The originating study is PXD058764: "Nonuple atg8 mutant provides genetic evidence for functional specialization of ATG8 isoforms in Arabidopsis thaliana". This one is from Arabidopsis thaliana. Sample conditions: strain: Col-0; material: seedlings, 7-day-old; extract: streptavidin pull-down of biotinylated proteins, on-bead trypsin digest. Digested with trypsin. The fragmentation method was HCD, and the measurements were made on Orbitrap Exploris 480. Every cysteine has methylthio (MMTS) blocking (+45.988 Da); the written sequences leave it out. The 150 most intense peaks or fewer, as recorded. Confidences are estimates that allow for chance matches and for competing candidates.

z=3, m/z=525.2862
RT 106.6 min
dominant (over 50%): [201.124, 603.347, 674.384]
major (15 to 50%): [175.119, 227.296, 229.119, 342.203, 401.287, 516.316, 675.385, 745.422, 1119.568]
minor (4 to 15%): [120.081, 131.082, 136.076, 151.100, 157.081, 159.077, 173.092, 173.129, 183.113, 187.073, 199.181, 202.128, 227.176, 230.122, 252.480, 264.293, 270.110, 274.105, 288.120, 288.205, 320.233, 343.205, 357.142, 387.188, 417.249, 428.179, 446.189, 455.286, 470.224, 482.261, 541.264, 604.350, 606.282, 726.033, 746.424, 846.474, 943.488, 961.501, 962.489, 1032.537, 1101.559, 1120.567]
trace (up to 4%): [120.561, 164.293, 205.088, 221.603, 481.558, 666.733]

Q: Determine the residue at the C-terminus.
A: Arginine [R].

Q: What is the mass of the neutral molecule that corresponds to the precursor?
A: 1572.837 Da, which is the difference m/z − 1.00728 multiplied by 3.

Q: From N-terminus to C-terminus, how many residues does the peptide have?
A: 15 amino acid residues.

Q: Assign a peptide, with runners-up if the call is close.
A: DLILSADTAASDLIR [near certain]

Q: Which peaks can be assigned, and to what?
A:
201.124 a2
674.384 y6
603.347 y5
229.119 b2
342.203 b3
401.287 y3
745.422 y7
516.316 y4
675.385 y6 13C
175.119 y1
1119.568 y11
961.501 y9
159.077 SA internal
846.474 y8
604.350 y5 13C
199.181 LI-CO internal
1032.537 y10
387.188 LSAD internal
288.205 y2
746.424 y7 13C
227.176 LI internal
1120.567 y11 13C
274.105 SAD internal
270.110 ADT-H2O internal
943.488 y9-H2O
131.082 SA-CO internal
202.128 a2 13C
1101.559 y11-H2O
455.286 b4
343.205 b3 13C
187.073 AD internal
288.120 ADT internal
173.092 TA internal
230.122 b2 13C

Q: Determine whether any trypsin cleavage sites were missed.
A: It has none.

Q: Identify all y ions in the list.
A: y1, y2, y3, y4, y5, y6, y7, y8, y9, y10 and y11.

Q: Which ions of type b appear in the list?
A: b2, b3 and b4.

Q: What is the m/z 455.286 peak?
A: The annotation at m/z 455.286 is b4, which stands for the first 4 residues (DLIL), charge 1+.